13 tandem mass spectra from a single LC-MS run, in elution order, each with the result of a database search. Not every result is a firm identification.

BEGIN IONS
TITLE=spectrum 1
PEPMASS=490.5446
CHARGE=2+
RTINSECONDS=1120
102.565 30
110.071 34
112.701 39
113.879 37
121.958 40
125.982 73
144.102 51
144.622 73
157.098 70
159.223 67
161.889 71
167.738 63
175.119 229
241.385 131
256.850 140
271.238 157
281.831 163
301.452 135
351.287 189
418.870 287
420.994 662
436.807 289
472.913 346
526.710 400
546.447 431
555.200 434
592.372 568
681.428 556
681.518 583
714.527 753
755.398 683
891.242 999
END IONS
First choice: unassigned
Observed mass: 979.075 Da

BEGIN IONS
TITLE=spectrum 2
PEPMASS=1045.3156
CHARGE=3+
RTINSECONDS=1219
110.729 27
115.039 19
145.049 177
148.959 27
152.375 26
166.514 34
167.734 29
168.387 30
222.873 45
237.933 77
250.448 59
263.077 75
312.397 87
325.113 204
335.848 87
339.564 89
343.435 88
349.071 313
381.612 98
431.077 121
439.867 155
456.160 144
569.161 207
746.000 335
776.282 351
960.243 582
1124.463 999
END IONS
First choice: not identified
Observed mass: 3132.925 Da

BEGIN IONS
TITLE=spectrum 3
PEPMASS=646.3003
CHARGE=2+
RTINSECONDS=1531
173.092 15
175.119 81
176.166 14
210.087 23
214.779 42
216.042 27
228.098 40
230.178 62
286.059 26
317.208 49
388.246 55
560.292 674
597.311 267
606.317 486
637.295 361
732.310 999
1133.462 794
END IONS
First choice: (+229.16)-SAGDSNIY(+79.97)R
Match confidence: long shot
Observed mass: 1290.586 Da
Peak assignments:
175.119: y1
216.042: imm. Y(ph)
317.208: b1
388.246: b2
560.292: b4
597.311: parent-H3PO4++
637.295: parent-H2O++
732.310: y5

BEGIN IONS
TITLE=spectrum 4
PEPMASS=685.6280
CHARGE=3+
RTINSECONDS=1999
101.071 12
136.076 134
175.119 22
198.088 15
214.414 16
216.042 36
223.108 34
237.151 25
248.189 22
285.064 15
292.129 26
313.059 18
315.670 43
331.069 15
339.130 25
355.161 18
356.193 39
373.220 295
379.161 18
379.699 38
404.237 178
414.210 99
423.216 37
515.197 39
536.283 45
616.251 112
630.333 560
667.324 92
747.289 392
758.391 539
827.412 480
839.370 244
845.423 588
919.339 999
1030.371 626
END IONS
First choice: (+229.16)-SSPEQSYQGDMY(+79.97)PTR
Match confidence: near certain
Bonds covered: 9 of 14
Organism: Homo sapiens
Observed mass: 2053.862 Da
Order taken from the database: S1-S2, P3-E4, Y7-Q8, G9-D10, P13-T14
Peak assignments:
101.071: imm. Q
136.076: imm. Y
175.119: y1
216.042: imm. Y(ph)
292.129: int(YQ)
355.161: int(PEQ)
356.193: y3-NH3
373.220: y3
379.161: int(QSY)
404.237: b2
515.197: y8-H2O++
616.251: y4
630.333: b4
747.289: y5
758.391: b5
827.412: b6-H2O
845.423: b6
919.339: y7
1030.371: y8-NH3

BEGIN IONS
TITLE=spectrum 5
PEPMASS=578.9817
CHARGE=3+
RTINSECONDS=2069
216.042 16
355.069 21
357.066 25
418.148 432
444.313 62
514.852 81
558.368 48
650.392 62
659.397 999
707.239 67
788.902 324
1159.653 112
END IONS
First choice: (+229.16)-K(+229.16)GTGLLSSDY(+79.97)R
Match confidence: very likely
Bonds covered: 3 of 10
Organism: Homo sapiens
Observed mass: 1733.923 Da
Order taken from the database: K1-L6, S8-D9, Y10-R11
Peak assignments:
216.042: imm. Y(ph)
418.148: y2
514.852: b6++
558.368: b7++
650.392: b9-H2O++
659.397: b9++
707.239: y5

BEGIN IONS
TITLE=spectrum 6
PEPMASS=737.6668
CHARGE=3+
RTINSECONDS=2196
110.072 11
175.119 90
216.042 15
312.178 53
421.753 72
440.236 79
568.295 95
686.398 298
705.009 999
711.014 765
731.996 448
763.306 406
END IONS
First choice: (+229.16)-DILDREY(+79.97)Y(+79.97)SVQQHR
Match confidence: very likely
Bonds covered: 6 of 13
Organism: Homo sapiens
Observed mass: 2209.979 Da
Order taken from the database: D1-D4, E6-V10
Peak assignments:
110.072: imm. H
175.119: y1
216.042: imm. Y(ph)
312.178: y2
421.753: b5++
440.236: y3
568.295: y4
686.398: b4
705.009: parent-H3PO4+++
731.996: parent-NH3+++
763.306: y10++

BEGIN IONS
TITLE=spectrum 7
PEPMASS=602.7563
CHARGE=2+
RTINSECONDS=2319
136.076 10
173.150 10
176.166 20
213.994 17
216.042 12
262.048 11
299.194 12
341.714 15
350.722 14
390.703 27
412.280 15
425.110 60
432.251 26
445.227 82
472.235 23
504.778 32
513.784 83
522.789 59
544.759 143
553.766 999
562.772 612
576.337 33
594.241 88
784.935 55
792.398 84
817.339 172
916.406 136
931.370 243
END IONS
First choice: none found
Observed mass: 1203.498 Da

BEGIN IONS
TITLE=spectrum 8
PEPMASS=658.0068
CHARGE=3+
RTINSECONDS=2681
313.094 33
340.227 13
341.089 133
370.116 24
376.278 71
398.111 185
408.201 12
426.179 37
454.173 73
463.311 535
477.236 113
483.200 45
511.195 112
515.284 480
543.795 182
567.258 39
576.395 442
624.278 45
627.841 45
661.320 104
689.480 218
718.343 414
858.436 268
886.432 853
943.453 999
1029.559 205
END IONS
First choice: no reliable match
Observed mass: 1970.999 Da

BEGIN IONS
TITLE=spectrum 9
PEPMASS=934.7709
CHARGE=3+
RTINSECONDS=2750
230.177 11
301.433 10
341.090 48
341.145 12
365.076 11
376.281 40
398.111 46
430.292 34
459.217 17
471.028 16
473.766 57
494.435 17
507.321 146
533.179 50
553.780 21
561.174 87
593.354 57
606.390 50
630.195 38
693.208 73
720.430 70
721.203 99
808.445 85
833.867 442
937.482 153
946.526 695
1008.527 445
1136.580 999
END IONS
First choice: (+229.16)-TVYSQEAQPY(+79.97)GYC(+57.02)PENVMK(+229.16)
Match confidence: likely
Competing matches: (+229.16)-TVYSQEAQPYGY(+79.97)C(+57.02)PENVMK(+229.16) - long shot
The peaks do not settle the modification site.
Organism: Homo sapiens
Observed mass: 2801.291 Da
Peak assignments, taking the likeliest candidate:
341.090: int(PY(+79.97))
341.145: int(PEN)
376.281: y1
398.111: int(PY(+79.97)G)
430.292: b2
473.766: y6++
507.321: y2
553.780: y7++
561.174: int(PY(+79.97)GY)
593.354: b3
606.390: y3
720.430: y4
808.445: b5
833.867: y11++
937.482: b6
946.526: y6
1008.527: b7
1136.580: b8

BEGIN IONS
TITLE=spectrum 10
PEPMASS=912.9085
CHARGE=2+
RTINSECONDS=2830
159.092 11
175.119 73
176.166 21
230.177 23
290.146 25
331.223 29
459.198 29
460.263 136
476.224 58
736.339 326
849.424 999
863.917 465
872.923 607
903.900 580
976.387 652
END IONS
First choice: (+229.16)-TEGTY(+79.97)DLPYWDR
Match confidence: very likely
Bonds covered: 6 of 11
Organism: Homo sapiens
Observed mass: 1823.802 Da
Order taken from the database: T1-E2, G3-D6, P8-Y9
Peak assignments:
159.092: imm. W
175.119: y1
290.146: y2
459.198: y3-NH3
460.263: b2
476.224: y3
736.339: y5
849.424: y6
863.917: parent-H3PO4++
903.900: parent-H2O++
976.387: b6

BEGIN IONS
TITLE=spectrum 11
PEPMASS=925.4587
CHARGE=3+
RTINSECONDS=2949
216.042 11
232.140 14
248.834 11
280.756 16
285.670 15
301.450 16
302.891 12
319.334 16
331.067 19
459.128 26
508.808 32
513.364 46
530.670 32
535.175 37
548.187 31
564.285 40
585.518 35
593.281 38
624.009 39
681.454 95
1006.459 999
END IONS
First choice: (+229.16)-VLAPASTLQSSY(+79.97)QIPTENSMTAR
Match confidence: toss-up
Competing matches: (+229.16)-VLAPAS(+79.97)TLQSSYQIPTENSMTAR - long shot
The peaks do not settle the modification site.
Observed mass: 2773.354 Da
Peak assignments, taking the likeliest candidate:
216.042: imm. Y(ph)
331.067: int(SY(+79.97))
459.128: int(SY(+79.97)Q)
513.364: b3
681.454: b5
1006.459: y9

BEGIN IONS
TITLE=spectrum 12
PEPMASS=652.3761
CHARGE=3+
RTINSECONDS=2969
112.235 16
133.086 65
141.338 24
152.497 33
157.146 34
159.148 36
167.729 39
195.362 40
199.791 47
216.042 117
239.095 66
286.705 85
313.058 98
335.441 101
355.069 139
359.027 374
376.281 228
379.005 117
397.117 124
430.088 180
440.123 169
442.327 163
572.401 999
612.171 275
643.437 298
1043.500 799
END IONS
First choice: (+229.16)-LVPSSSY(+79.97)VAVAPVK(+229.16)
Match confidence: likely
Observed mass: 1954.106 Da
Peak assignments:
216.042: imm. Y(ph)
286.705: y3++
376.281: y1
442.327: b2
572.401: y3
643.437: y4
1043.500: b7

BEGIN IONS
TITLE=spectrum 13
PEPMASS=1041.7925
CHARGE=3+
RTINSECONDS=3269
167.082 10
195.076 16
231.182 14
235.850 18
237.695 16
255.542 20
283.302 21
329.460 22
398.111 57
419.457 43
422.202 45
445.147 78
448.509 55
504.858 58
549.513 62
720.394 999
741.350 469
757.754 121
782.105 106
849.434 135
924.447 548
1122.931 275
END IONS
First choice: (+229.16)-MQAYSNPGY(+79.97)SSFPS(+79.97)PTGLEPSC(+57.02)K(+229.16)
Match confidence: long shot
Competing matches: (+229.16)-MQAYSNPGY(+79.97)SSFPSPT(+79.97)GLEPSC(+57.02)K(+229.16) - long shot
The peaks do not settle the modification site.
Observed mass: 3122.356 Da
Peak assignments, taking the likeliest candidate:
398.111: int(PGY(+79.97))
720.394: y4
741.350: y11++
849.434: y5
924.447: b6

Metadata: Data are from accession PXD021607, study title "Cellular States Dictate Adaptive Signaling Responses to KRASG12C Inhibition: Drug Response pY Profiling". Sample organism: Homo sapiens. Sample conditions: material: KRAS G12C lung cancer cell lines; genotype: KRAS G12C; extract: phosphotyrosine peptide enrichment (anti-pY-1000 and IMAC). Digestion was done with trypsin. The instrument used was Q Exactive.